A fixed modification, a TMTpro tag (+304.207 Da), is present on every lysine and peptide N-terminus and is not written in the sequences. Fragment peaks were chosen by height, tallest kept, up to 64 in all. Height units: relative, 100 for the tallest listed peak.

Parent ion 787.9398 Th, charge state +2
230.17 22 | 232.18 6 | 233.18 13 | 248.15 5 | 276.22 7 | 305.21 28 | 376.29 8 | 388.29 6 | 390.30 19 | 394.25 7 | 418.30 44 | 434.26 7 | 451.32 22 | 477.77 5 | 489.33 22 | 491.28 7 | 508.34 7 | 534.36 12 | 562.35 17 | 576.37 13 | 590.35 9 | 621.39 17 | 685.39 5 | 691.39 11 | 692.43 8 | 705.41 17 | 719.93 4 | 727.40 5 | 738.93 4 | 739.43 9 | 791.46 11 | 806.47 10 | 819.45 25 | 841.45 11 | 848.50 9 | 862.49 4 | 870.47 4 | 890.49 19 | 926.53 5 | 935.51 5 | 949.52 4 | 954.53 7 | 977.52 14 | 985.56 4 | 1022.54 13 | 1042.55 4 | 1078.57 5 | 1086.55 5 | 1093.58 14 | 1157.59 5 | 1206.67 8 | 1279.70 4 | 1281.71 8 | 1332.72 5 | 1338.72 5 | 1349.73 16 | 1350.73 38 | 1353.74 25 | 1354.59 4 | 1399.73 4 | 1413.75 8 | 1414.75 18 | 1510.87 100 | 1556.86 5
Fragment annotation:
451.32	y1 +K
685.39	y3 +SM(+15.99)
870.47	y5 +NA
1086.55	y7 +SE
1157.59	y8 +A
418.30	b1 +L
489.33	b2 +A
576.37	b3 +S
705.41	b4 +E
819.45	b5 +N
890.49	b6 +A
977.52	b7 +S
534.36	y2-CH4SO
621.39	y3-CH4SO
692.43	y4-CH4SO
806.47	y5-CH4SO
935.51	y6-CH4SO
1022.54	y7-CH4SO
1093.58	y8-CH4SO
390.30	a1
791.46	a5
862.49	a6
949.52	a7
305.21	cleaved tag
Rank 1: LASENASM(+15.99)K
Match probability: 0.99
Modifications: oxidation on M8; Calculated mass: 1573.8631 Da; Backbone bonds with an ion: 8 of 8; From protein: Transcription factor MafG (Mafg, O54790); Residues: 93-101; Species: Mus musculus; Measured neutral mass: 1573.865 Da

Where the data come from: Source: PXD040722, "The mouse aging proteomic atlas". The origin of the sample is Mus musculus. The protease here was trypsin. The instrument was Orbitrap Fusion Lumos.